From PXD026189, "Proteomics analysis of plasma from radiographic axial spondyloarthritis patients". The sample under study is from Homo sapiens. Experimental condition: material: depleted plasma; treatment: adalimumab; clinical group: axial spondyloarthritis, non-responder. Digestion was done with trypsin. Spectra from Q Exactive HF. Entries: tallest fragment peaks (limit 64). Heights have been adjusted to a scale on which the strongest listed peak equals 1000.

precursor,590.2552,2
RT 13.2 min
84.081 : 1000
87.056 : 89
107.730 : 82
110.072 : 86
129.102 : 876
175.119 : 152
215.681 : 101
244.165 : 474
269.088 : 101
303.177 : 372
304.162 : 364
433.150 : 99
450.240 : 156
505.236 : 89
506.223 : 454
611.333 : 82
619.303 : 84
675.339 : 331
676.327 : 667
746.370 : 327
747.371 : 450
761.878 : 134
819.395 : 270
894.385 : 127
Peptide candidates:
1. NGNM(ox)AGISDQ(deam)R, high, 95%
PTMs: oxidation on M4 and deamidation on Q10 | Mass error: -2.3 ppm | Bonds covered: 6 of 10 | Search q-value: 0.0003 | From protein: Heparin cofactor 2 (SERPIND1, P05546) | Residues: 421-431 | Protein's organism: Homo sapiens | Order not fixed by the main ion series: N1-M4, S8-D9
Peaks accounted for: 87.056 a1+ | 175.119 y1+ | 269.088 b3-NH3+ | 304.162 y2+ | 433.150 b4+ | 506.223 y4+ | 619.303 y5+ | 676.327 y6+ | 747.371 y7+